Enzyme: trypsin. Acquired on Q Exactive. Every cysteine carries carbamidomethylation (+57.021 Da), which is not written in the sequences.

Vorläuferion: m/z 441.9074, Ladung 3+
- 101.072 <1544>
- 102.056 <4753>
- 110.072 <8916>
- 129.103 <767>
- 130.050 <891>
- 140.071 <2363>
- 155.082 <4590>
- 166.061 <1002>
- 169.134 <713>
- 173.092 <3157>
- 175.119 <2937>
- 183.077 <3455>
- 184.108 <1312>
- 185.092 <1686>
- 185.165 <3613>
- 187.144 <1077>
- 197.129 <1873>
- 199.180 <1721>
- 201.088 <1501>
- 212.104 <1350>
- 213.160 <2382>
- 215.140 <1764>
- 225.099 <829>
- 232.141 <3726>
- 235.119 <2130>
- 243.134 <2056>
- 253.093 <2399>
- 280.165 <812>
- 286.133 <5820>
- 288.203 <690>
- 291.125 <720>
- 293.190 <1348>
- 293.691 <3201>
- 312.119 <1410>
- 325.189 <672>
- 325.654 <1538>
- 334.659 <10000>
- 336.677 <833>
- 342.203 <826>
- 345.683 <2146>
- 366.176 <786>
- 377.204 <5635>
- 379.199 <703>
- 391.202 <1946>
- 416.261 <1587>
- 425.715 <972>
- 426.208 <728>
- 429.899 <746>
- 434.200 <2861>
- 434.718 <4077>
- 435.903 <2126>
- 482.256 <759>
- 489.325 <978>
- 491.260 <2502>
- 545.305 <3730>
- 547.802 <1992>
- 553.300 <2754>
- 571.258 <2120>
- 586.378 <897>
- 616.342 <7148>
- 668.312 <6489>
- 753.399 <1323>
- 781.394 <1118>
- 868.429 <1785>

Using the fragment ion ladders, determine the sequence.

The precursor's neutral mass is 1322.700 Da, given m/z 441.9074 and charge 3+.

Reading from the C-terminal end, the y series starts at water plus a proton (19.018):
y1 175.119: +156.101 = R
y2 288.203: +113.084 = L/I
y3 416.261: +128.058 = Q
y4 545.305: +129.044 = E
y5 616.342: +71.037 = A
y6 753.399: +137.057 = H
y7 868.429: +115.030 = D
MH+ exceeds the last y ion by 455.28, corresponding to an unassigned stretch

What the steps support is <gap 455.28>DHAEQLR; they leave the rest open. Leu and Ile weigh the same, so both are written L.

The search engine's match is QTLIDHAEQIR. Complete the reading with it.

Gap 455.28 -> QTLI (455.274)
Its calculated mass is 1322.694 Da, and the precursor gives 1322.700.

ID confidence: confident
Explained peaks: 101.072 -> a1, 102.056 -> imm E, 110.072 -> imm H, 175.119 -> y1, 212.104 -> b2-H2O, 288.203 -> y2, 325.189 -> b3-H2O, 342.203 -> internal LID, 345.683 -> b6-H2O²⁺, 366.176 -> internal IDH, 377.204 -> y6²⁺, 416.261 -> y3, 425.715 -> y7-H2O²⁺, 426.208 -> y7-NH3²⁺, 434.718 -> y7²⁺, 435.903 -> p-H2O³⁺, 482.256 -> y8-H2O²⁺, 491.260 -> y8²⁺, 545.305 -> y4, 547.802 -> y9²⁺, 553.300 -> b5-H2O, 616.342 -> y5, 753.399 -> y6, 868.429 -> y7
Probable co-eluting peptide: EAELVLPHSDGR/3 at m/z 441.56, with 201.088 -> b2, 232.141 -> y2, 434.200 -> y4, 571.258 -> y5, 668.312 -> y6, 781.394 -> y7